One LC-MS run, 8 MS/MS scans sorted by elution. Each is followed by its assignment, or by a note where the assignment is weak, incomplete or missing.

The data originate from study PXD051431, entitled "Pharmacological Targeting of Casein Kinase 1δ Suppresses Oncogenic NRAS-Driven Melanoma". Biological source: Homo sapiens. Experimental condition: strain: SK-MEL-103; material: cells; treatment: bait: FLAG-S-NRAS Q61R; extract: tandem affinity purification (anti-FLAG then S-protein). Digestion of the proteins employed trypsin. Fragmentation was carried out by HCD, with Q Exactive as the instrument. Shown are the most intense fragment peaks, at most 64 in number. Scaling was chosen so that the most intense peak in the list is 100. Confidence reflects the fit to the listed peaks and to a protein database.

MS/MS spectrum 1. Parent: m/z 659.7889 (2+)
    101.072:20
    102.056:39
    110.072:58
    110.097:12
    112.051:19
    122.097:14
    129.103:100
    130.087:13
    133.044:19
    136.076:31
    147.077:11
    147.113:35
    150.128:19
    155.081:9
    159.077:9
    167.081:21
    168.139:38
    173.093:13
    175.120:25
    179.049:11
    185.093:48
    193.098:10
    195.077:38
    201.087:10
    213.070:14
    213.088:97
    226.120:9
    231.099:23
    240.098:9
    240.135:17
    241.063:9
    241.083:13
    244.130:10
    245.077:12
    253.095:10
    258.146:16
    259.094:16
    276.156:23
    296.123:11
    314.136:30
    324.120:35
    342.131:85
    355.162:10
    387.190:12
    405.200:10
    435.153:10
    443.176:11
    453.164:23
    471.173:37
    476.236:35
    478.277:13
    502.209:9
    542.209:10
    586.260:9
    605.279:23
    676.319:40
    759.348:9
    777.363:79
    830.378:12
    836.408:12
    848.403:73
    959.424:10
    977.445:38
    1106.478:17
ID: (+26)-EGEEATAEAEEK
Estimated confidence: 85%
Other contenders: other (prob. 15%)
Order not shown by the fragments: E1-G2
Assignments: 102.056 (E immonium) | 129.103 (y1-H2O) | 130.087 (y1-NH3) | 147.113 (y1) | 155.081 (internal-AT-H2O) | 173.093 (internal-AT) | 185.093 (a2) | 195.077 (b2-H2O) | 201.087 (internal-EA) | 213.088 (b2) | 226.120 (internal-ATA-H2O) | 231.099 (internal-EE-CO) | 241.083 (internal-EE-H2O) | 244.130 (internal-ATA) | 258.146 (y2-H2O) | 259.094 (internal-EE) | 276.156 (y2) | 314.136 (a3) | 324.120 (b3-H2O) | 342.131 (b3) | 387.190 (y3-H2O) | 405.200 (y3) | 443.176 (a4) | 453.164 (b4-H2O) | 471.173 (b4) | 476.236 (y4) | 542.209 (b5) | 605.279 (y5) | 676.319 (y6) | 759.348 (y7-H2O) | 777.363 (y7) | 848.403 (y8) | 977.445 (y9) | 1106.478 (y10)

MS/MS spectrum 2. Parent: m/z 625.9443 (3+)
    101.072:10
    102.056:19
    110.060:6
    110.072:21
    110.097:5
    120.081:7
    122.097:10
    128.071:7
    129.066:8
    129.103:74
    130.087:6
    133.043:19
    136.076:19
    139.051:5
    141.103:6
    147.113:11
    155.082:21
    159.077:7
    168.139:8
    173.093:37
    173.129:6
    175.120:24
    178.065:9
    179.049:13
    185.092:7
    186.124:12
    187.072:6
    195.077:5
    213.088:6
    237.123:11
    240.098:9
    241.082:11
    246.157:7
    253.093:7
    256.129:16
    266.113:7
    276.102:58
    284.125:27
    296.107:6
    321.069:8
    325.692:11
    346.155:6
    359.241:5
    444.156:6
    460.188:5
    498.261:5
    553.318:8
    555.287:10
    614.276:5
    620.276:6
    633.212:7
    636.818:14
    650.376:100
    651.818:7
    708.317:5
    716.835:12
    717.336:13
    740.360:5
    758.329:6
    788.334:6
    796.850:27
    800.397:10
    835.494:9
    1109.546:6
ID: (+26)-EQC(cam)C(cam)YNC(cam)GKPGHLAR
Estimated confidence: 85%
Other contenders: other (prob. 15%)
Order not shown by the fragments: E1-Q2, G8-K9, G11-H12
Assignments: 101.072 (Q immonium) | 102.056 (E immonium) | 110.072 (H immonium) | 128.071 (a1) | 133.043 (C(cam) immonium) | 136.076 (Y immonium) | 155.082 (internal-PG) | 175.120 (y1) | 186.124 (internal-GK) | 246.157 (y2) | 256.129 (a2) | 266.113 (b2-H2O) | 284.125 (b2) | 321.069 (internal-C(cam)C(cam)) | 325.692 (y6²⁺) | 346.155 (internal-C(cam)GK) | 359.241 (y3) | 444.156 (b3) | 498.261 (y9²⁺) | 553.318 (y5) | 555.287 (y10²⁺) | 636.818 (y11²⁺) | 650.376 (y6) | 708.317 (y12-NH3²⁺) | 716.835 (y12²⁺) | 717.336 (y12²⁺ isotope) | 788.334 (y13-NH3²⁺) | 796.850 (y13²⁺) | 835.494 (y8)

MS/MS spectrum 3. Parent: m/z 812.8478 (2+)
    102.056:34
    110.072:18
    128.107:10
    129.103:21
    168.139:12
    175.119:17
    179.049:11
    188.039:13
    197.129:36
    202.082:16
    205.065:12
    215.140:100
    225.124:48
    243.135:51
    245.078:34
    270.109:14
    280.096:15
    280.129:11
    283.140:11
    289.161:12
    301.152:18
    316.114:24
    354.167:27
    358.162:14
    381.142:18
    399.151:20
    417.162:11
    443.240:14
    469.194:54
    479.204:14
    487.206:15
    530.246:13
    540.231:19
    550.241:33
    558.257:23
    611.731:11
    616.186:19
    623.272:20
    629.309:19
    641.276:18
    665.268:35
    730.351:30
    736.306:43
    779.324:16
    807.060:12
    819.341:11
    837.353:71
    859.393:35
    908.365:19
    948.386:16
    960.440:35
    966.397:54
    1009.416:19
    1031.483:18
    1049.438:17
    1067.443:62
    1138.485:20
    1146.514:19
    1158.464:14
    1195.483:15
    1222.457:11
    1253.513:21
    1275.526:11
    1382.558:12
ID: ELDEATESNE(cam)AM(ox)GR
Estimated confidence: 60%
Other contenders: other (prob. 40%)
Assignments: 102.056 (a1) | 175.119 (y1) | 202.082 (internal-SN) | 205.065 (internal-M(ox)G) | 215.140 (a2) | 225.124 (b2-H2O) | 243.135 (b2) | 245.078 (internal-DE) | 316.114 (internal-DEA) | 358.162 (b3) | 417.162 (internal-DEAT) | 469.194 (b4-H2O) | 487.206 (b4) | 540.231 (b5-H2O) | 641.276 (b6-H2O) | 819.341 (y7-H2O) | 837.353 (y7) | 948.386 (y8-H2O) | 966.397 (y8) | 1049.438 (y9-H2O) | 1067.443 (y9) | 1138.485 (y10) | 1382.558 (y12)

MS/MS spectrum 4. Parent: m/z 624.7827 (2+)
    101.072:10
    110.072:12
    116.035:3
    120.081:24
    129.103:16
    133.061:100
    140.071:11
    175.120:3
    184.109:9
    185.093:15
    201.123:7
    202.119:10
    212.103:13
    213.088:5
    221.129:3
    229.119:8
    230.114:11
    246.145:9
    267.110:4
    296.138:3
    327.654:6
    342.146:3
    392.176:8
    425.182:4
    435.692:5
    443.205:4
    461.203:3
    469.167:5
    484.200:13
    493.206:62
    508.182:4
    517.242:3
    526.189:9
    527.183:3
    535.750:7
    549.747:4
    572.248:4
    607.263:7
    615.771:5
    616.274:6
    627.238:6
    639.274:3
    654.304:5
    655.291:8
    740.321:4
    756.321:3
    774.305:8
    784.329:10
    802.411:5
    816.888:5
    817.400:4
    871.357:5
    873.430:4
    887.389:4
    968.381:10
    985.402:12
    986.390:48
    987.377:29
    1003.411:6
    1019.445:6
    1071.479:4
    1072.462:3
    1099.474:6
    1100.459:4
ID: QTFTGHESDIN
Estimated confidence: 65%
Other contenders: other (prob. 35%)
Assignments: 101.072 (a1) | 110.072 (H immonium) | 116.035 (y1-NH3) | 120.081 (F immonium) | 133.061 (y1) | 202.119 (a2) | 212.103 (b2-H2O) | 213.088 (b2-NH3) | 229.119 (y2-NH3) | 230.114 (b2) | 246.145 (y2) | 267.110 (internal-HE) | 296.138 (internal-TGH) | 327.654 (b6-H2O²⁺) | 392.176 (b7-H2O²⁺) | 425.182 (internal-TGHE) | 435.692 (b8-H2O²⁺) | 443.205 (internal-FTGH) | 461.203 (b4-NH3) | 469.167 (internal-HESD) | 493.206 (b9-H2O²⁺) | 517.242 (b5-H2O) | 549.747 (b10-H2O²⁺) | 615.771 (precursor-H2O²⁺) | 616.274 (precursor-H2O²⁺ isotope) | 654.304 (b6-H2O) | 655.291 (b6-NH3) | 784.329 (b7-NH3) | 871.357 (b8-NH3) | 985.402 (b9-H2O) | 986.390 (b9-NH3) | 1003.411 (b9) | 1019.445 (y9) | 1099.474 (b10-NH3)

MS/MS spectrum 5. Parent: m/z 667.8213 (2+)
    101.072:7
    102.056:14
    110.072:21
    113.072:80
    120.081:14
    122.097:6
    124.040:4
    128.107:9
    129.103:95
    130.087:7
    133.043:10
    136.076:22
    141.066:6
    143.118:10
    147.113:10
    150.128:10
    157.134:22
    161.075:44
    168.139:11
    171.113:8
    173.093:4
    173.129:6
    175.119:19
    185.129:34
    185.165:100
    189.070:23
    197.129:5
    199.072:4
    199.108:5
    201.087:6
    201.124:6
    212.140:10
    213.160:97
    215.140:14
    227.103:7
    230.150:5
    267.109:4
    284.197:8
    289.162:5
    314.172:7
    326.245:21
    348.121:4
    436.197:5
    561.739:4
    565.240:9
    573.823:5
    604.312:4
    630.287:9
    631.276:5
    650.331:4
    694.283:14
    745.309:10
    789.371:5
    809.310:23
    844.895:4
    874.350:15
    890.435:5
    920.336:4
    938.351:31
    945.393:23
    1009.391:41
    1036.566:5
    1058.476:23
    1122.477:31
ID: LVLAEDEEM(ox)NR
Estimated confidence: 99%
Formula: C54H91N15O22S | Order not shown by the fragments: L1-V2
Assignments: 102.056 (E immonium) | 175.119 (y1) | 185.165 (a2) | 213.160 (b2) | 284.197 (internal-VLA) | 289.162 (y2) | 314.172 (internal-LAE) | 326.245 (b3) | 436.197 (y3) | 561.739 (y9²⁺) | 565.240 (y4) | 630.287 (y5-CH4SO) | 694.283 (y5) | 745.309 (y6-CH4SO) | 809.310 (y6) | 874.350 (y7-CH4SO) | 920.336 (y7-H2O) | 938.351 (y7) | 945.393 (y8-CH4SO) | 1009.391 (y8) | 1058.476 (y9-CH4SO) | 1122.477 (y9)

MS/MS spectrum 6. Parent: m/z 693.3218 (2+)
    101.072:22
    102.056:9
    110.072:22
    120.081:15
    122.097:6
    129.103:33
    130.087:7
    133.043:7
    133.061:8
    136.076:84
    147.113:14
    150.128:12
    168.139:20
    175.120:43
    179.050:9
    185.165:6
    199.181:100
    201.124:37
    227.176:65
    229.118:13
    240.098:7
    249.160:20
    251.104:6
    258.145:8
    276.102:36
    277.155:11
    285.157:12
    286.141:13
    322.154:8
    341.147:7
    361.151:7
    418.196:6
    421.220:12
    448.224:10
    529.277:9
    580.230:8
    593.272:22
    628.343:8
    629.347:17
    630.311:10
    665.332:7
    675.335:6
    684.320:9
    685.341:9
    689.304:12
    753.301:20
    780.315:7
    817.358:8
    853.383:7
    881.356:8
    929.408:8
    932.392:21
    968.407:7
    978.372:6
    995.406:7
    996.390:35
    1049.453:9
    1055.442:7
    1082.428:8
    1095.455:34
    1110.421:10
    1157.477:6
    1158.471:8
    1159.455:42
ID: ILYS(fo)QC(cam)GDVM(ox)R
Estimated confidence: 90%
Formula: C57H92N16O20S2 | Order not shown by the fragments: G7-D8
Assignments: 101.072 (Q immonium) | 133.043 (C(cam) immonium) | 136.076 (Y immonium) | 175.120 (y1) | 199.181 (a2) | 227.176 (b2) | 249.160 (internal-LY-CO) | 277.155 (internal-LY) | 322.154 (y2) | 421.220 (y3) | 529.277 (y5-CH4SO) | 580.230 (y9²⁺) | 593.272 (y5) | 689.304 (y6-CH4SO) | 753.301 (y6) | 817.358 (y7-CH4SO) | 881.356 (y7) | 932.392 (y8-CH4SO) | 978.372 (y8-H2O) | 996.390 (y8) | 1095.455 (y9-CH4SO) | 1159.455 (y9)

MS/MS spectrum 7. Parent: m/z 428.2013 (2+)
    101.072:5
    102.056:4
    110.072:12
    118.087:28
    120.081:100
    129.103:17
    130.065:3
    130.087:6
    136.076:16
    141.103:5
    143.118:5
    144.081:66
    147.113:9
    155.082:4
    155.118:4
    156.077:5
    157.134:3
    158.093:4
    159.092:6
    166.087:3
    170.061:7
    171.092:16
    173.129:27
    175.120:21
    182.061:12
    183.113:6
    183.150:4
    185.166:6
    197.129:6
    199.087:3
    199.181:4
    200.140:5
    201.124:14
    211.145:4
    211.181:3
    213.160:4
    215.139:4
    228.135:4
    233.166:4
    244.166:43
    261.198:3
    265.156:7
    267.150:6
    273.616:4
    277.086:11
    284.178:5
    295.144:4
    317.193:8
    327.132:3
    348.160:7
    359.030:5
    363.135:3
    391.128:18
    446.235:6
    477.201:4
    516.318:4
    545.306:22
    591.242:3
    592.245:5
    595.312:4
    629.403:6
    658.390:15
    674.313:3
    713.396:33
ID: TVM(ox)ENFV
Estimated confidence: 70%
Other contenders: other (prob. 30%)
Assignments: 102.056 (E immonium) | 118.087 (y1) | 120.081 (F immonium) | 173.129 (a2) | 183.113 (b2-H2O) | 201.124 (b2) | 265.156 (y2) | 348.160 (b3) | 391.128 (internal-M(ox)EN) | 477.201 (b4) | 591.242 (b5) | 674.313 (b6-CH4SO)

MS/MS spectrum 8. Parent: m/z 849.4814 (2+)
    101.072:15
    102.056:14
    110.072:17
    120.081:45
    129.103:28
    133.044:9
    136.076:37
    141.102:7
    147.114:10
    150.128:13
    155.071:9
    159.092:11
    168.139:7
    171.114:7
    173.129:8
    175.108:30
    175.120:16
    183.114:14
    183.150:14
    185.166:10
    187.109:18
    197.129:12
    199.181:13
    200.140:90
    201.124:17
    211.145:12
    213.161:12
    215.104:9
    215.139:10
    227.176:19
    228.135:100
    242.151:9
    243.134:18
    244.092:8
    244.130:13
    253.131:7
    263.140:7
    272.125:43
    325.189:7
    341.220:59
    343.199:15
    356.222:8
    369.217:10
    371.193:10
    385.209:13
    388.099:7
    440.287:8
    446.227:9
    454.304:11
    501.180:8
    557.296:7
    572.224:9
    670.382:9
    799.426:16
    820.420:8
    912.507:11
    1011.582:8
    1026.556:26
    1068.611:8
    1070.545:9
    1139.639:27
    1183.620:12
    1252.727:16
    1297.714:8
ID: NIILEEGKEILVGDVG
Estimated confidence: 70%
Other contenders: other (prob. 30%)
Assignments: 102.056 (E immonium) | 175.108 (y2) | 200.140 (a2) | 228.135 (b2) | 272.125 (y3-H2O) | 341.220 (b3) | 356.222 (internal-ILE) | 371.193 (internal-VGDV) | 385.209 (internal-LVGD) | 446.227 (y5) | 454.304 (b4) | 912.507 (y9-NH3) | 1026.556 (b9) | 1139.639 (b10) | 1252.727 (b11)